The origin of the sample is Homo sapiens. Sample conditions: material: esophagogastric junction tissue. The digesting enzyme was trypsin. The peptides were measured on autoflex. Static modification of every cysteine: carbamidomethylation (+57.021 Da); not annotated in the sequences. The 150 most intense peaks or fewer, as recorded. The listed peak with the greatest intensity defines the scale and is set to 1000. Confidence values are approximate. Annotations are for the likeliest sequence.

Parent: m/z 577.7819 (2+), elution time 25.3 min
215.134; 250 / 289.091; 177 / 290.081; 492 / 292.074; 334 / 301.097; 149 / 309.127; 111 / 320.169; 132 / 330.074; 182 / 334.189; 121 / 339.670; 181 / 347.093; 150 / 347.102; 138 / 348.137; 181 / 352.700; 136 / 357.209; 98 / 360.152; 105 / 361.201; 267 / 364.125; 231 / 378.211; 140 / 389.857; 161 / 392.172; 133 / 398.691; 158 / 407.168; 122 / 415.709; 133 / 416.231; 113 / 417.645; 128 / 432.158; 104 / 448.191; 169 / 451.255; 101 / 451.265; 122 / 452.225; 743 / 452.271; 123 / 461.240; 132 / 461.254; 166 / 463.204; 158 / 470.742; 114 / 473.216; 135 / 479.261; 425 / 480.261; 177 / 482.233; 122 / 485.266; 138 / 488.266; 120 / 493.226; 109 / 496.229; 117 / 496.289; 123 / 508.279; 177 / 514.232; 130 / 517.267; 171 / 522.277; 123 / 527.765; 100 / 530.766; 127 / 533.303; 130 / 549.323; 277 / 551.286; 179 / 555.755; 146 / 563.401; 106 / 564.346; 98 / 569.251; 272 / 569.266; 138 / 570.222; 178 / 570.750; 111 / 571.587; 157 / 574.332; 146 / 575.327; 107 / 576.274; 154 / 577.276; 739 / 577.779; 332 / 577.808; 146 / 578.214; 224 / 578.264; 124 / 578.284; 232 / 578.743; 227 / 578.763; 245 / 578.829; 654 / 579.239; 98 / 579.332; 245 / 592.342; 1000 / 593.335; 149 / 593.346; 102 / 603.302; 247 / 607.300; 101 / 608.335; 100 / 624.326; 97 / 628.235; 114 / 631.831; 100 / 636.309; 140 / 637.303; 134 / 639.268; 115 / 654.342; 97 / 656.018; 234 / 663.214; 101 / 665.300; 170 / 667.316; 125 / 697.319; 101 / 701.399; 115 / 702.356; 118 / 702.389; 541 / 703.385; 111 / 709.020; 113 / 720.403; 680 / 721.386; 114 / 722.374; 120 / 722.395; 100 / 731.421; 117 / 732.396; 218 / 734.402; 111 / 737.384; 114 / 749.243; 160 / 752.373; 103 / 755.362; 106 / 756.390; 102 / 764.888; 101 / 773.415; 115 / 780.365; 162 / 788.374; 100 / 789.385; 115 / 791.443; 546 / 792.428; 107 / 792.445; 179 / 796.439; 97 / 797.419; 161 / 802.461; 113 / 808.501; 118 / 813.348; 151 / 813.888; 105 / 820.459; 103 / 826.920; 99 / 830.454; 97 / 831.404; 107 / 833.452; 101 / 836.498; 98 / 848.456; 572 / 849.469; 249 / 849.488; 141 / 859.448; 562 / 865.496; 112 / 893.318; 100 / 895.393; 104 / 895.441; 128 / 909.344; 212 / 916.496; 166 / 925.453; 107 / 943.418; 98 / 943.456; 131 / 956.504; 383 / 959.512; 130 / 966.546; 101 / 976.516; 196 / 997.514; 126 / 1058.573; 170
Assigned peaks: 592.342 b5 | 720.403 b6 | 848.456 b8 | 791.443 b7 | 702.389 b6-H2O | 290.081 y2-NH3 | 479.261 b4 | 577.779 parent^2 | 215.134 a2 | 364.125 y3 | 976.516 b9 | 792.445 b7 iso1 | 480.261 b4 iso1 | 461.254 b4-H2O | 813.348 y7 | 574.332 b5-H2O | 347.102 y3-NH3 | 569.266 parent-NH3^2 | 451.265 a4 | 773.415 b7-H2O | 895.393 y8-NH3 | 820.459 a8 | 593.346 b5 iso1 | 564.346 a5 | 830.454 b8-H2O
Likeliest peptide: EIVHIQAGQC
Assignment confidence: uncertain
Other possibilities: EIVHLQAGQC (uncertain)
Measured neutral mass: 1153.549 Da